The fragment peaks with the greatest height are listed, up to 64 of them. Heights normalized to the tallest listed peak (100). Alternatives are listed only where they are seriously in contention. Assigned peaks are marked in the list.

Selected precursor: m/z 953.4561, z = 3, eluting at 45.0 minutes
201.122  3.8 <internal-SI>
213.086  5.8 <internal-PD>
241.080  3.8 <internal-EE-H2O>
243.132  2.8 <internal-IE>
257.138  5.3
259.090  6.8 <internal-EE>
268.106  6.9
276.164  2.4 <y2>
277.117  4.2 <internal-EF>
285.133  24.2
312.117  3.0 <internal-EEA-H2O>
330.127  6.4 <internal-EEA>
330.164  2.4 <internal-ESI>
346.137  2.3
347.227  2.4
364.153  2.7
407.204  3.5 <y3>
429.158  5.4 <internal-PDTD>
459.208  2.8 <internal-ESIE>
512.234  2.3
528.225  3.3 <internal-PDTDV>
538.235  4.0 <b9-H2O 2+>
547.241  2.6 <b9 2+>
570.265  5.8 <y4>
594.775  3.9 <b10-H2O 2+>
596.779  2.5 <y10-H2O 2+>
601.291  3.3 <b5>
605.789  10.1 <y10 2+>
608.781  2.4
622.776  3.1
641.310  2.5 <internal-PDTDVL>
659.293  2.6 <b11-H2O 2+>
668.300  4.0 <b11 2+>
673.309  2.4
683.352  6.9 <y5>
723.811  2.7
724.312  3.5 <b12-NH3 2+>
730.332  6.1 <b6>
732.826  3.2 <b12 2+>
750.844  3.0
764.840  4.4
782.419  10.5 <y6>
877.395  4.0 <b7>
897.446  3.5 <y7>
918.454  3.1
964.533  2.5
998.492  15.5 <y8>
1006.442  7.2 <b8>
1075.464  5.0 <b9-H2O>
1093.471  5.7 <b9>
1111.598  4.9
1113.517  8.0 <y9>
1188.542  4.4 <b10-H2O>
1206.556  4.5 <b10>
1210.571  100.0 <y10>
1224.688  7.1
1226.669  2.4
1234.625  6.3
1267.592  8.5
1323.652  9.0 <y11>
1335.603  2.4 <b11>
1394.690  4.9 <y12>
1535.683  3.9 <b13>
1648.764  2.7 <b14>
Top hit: [+57.0215]-GTKQEEFESIEEALPDTDVLYMTR, 0.45; else GTK[+57.0215]QEEFESIEEALPDTDVLYMTR, 0.15; else GTKQE[+57.0215]EFESIEEALPDTDVLYMTR, 0.10
The peaks do not settle the modification site.

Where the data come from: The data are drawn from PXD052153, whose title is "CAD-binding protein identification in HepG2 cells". The sample analysed here came from Homo sapiens. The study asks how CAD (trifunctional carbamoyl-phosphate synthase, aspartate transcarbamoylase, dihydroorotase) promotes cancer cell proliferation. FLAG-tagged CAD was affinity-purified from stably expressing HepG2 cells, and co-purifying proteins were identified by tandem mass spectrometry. Anti-FLAG M2 agarose pull-down of FLAG-CAD from HepG2 cells, washed in ammonium bicarbonate, on-bead DTT/IAA reduction-alkylation and trypsin digestion, C18 cleanup; LC-MS/MS on Q Exactive. Sample conditions: strain: HepG2; material: cell lysate; genotype: stable expression of FLAG-tagged CAD; treatment: pull-down with bait FLAG-CAD; extract: anti-FLAG M2 affinity purification, on-bead tryptic digest. The enzyme used for digestion was trypsin. Note that the data were acquired on Q Exactive with HCD fragmentation.